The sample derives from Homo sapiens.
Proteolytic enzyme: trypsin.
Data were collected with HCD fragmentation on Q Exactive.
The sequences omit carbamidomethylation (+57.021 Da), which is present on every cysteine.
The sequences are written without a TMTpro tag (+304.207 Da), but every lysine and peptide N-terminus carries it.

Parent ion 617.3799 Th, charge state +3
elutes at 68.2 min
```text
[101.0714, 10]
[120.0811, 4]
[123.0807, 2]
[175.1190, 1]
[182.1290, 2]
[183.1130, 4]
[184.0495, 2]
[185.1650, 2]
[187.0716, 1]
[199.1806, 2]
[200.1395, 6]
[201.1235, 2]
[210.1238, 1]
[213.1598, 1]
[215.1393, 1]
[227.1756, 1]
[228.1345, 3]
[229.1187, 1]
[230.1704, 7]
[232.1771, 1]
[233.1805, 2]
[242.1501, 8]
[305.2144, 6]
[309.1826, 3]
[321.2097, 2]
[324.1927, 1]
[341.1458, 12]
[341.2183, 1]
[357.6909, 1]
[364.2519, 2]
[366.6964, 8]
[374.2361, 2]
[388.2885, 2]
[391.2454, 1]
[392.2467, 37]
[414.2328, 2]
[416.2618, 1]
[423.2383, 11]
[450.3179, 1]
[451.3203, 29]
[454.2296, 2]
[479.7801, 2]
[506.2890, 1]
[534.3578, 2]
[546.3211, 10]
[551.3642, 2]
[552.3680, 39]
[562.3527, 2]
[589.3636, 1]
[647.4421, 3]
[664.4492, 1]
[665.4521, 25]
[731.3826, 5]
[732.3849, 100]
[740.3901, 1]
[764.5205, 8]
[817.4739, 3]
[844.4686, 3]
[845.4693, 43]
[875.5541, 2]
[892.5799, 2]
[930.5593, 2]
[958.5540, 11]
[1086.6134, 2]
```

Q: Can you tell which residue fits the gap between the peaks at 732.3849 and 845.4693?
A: The separation is 113.0844, consistent with leucine or isoleucine (L/I) at residue mass 113.0841.

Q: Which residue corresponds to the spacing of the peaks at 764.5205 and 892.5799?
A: For a gap of 128.0594, the match is glutamine (Q), with residue mass 128.0586.

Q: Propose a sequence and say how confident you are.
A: SPGADLLQVLTK, 99%

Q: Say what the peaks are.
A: 732.3849 is b5 | 845.4693 is b6 | 552.3680 is y2 | 392.2467 is b1 | 451.3203 is y1 | 665.4521 is y3 | 341.1458 is int PGAD | 958.5540 is b7 | 101.0714 is imm. Q | 546.3211 is b3 | 764.5205 is y4 | 242.1501 is int LQ | 305.2144 is tag ion | 200.1395 is int QV-CO | 228.1345 is int QV | 817.4739 is a6 | 647.4421 is y3-H2O | 201.1235 is int DL-CO | 364.2519 is a1 | 185.1650 is int VL-CO | 551.3642 is y7-NH3 2+ | 1086.6134 is b8 | 454.2296 is int PGADL | 875.5541 is y5-NH3 | 199.1806 is int LL-CO | 534.3578 is y2-H2O | 892.5799 is y5 | 930.5593 is a7 | 341.2183 is int LQV | 227.1756 is int LL | 215.1393 is int LT | 213.1598 is int VL | 229.1187 is int DL | 187.0716 is int AD